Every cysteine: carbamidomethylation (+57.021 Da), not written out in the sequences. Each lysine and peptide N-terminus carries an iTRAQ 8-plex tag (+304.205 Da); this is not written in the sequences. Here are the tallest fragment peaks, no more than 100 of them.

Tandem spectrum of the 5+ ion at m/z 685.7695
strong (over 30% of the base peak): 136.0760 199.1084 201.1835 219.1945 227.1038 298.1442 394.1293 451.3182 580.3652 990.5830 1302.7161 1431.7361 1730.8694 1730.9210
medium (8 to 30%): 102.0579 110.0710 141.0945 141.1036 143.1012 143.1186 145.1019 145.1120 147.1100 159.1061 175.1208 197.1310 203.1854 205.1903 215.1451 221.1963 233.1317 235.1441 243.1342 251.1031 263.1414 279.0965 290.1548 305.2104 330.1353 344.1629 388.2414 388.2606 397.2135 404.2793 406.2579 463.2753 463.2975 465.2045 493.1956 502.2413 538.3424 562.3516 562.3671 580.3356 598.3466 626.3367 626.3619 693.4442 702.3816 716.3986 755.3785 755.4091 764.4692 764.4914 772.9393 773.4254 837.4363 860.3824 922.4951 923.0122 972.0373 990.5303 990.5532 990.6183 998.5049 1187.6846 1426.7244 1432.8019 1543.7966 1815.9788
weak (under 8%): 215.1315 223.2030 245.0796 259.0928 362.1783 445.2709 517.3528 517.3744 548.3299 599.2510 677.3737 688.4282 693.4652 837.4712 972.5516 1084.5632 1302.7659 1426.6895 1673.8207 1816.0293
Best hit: TGYEKDELEGIVYDDVPEALEK - 99%
Modified residues: only the fixed ones
Theoretical neutral mass: 3423.8065 Da
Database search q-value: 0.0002
Annotation: 136.0760 imm(Y); 305.2104 tag ion; 406.2579 b1; 445.2709 b2-H2O; 451.3182 y1; 463.2753 b2; 493.1956 VYDD internal; 562.3516 y2-H2O; 580.3652 y2; 598.3466 a3; 626.3367 b3; 677.3737 EKD internal; 693.4442 y3; 755.3785 b4; 764.4914 y4; 772.9393 b8^2; 837.4363 b9^2; 922.4951 b11^2; 972.0373 b12^2; 972.5516 y6-H2O; 990.5830 y6; 1187.6846 b5; 1302.7161 b6; 1431.7361 b7; 1730.9210 b10

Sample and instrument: Sample species: Arachis hypogaea. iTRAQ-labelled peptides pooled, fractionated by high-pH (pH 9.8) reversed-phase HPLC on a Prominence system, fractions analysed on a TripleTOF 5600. Sample conditions: run type: fraction series; material: shell; extract: high-pH reversed-phase peptide fraction; itraq channels: mixed treatment conditions. Digestion was done with trypsin. Acquisition instrument: TripleTOF 5600.